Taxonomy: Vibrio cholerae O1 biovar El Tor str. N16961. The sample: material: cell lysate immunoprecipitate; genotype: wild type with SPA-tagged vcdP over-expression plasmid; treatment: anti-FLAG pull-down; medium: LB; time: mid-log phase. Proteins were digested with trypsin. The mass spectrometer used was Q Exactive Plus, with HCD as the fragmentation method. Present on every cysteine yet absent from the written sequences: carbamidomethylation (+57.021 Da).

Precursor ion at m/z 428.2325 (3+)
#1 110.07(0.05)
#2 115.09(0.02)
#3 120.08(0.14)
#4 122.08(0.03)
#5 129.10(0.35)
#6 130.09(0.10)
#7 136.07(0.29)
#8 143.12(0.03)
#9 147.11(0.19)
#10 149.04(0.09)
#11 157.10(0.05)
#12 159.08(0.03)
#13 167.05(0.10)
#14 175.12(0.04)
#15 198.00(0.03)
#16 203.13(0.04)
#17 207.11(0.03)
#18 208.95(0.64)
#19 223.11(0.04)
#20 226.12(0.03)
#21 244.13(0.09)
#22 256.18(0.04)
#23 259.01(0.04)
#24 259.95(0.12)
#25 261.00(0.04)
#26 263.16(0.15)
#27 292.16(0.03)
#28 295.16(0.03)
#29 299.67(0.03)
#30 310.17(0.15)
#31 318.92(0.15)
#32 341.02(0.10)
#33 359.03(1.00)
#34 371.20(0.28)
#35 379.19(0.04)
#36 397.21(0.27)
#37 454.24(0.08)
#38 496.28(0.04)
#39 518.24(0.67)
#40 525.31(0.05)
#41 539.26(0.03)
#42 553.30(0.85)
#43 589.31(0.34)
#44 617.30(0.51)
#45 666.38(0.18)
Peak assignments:
m/z 147.11: y1
m/z 310.17: y2
m/z 397.21: y3
m/z 496.28: y4
m/z 553.30: y5
m/z 666.38: y6
m/z 256.18: b2
m/z 371.20: b3
m/z 518.24: b4
m/z 617.30: b5
m/z 129.10: y1-H2O
m/z 130.09: y1-NH3
m/z 292.16: y2-H2O
m/z 379.19: y3-H2O
m/z 120.08: b2-NH3(2+)
m/z 454.24: b4-CH4SO
m/z 589.31: a5
m/z 157.10: internal GV
m/z 226.12: internal GVS-H2O
m/z 244.13: internal GVS
m/z 136.07: Imm-Y
Interpretation: RVDM(ox)VIGVSYK (confidence 0.99)
Mods: oxidation on M4
Calculated mass: 1281.6751 Da
Matched intensity: 62%
Bonds covered: 9 of 10
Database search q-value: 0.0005
Protein's organism: Vibrio cholerae
Measured neutral mass: 1281.676 Da
Stretches of unproven order: R1-V2